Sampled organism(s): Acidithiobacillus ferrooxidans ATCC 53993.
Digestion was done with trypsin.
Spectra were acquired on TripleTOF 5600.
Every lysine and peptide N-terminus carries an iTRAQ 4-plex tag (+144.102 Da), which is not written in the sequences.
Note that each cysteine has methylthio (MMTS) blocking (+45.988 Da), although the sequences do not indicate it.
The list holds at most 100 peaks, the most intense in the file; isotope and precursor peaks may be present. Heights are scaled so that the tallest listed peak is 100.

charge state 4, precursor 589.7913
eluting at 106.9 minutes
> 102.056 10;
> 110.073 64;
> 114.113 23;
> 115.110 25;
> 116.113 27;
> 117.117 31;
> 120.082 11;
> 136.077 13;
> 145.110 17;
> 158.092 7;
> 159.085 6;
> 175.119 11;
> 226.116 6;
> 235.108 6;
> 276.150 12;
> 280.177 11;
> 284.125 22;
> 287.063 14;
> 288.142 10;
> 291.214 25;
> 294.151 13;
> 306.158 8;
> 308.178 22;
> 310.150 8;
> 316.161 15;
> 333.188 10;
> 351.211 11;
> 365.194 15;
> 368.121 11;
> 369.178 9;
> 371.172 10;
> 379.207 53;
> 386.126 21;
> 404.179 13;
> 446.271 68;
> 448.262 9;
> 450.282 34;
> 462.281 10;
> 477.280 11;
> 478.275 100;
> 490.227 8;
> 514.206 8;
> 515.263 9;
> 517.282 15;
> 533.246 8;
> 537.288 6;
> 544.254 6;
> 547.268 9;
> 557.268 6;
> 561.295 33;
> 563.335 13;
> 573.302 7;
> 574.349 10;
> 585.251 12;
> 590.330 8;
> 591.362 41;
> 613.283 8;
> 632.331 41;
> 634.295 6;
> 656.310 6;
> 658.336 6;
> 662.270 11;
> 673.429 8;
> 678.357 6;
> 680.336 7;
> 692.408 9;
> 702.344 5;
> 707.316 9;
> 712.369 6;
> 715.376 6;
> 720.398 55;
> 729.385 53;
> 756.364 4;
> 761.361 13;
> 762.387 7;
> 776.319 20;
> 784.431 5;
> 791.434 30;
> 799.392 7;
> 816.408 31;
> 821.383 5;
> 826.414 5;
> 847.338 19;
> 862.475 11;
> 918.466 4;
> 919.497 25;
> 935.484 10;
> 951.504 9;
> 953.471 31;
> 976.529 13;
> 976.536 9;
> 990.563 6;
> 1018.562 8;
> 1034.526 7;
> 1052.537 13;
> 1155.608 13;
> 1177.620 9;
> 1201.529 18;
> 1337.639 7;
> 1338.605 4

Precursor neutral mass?
A neutral mass of 2355.136 Da follows from (m/z − 1.00728) × 4.

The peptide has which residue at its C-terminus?
It is arginine (R).

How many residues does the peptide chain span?
A total of 21 residues.

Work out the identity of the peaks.
175.119: y(1) +R | 333.188: y(3) +GT | 446.271: y(4) +L | 561.295: y(5) +D | 632.331: y(6) +A | 729.385: y(7) +P | 365.194: y(7)^2+ | 816.408: y(8) +S | 953.471: y(9) +H | 1052.537: y(10) +V | 1201.529: y(11) +C | 1338.605: y(12) +H | 379.207: b(2) +YA | 478.275: b(3) +V | 720.398: b(5) +LE | 791.434: b(6) +A | 862.475: b(7) +A | 919.497: b(8) +G | 1018.562: b(9) +V | 1155.608: b(10) +H | 702.344: b(12)^2+ +CV | 158.092: y(1)-17 | 316.161: y(3)-17 | 712.369: y(7)-17 | 799.392: y(8)-17 | 1034.526: y(10)-18 | 280.177: a(1) | 351.211: a(2) | 450.282: a(3) | 692.408: a(5) | 990.563: a(9) | 287.063: int. HC | 294.151: int. GVH | 386.126: int. VHC | 102.056: immonium E | 110.073: immonium H | 136.077: immonium Y | 145.110: whole tag | 114.113: reporter | 115.110: reporter | 116.113: reporter | 117.117: reporter

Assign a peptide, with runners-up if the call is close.
#1 YAVLEAAGVHCVHSPADLGTR - 0.99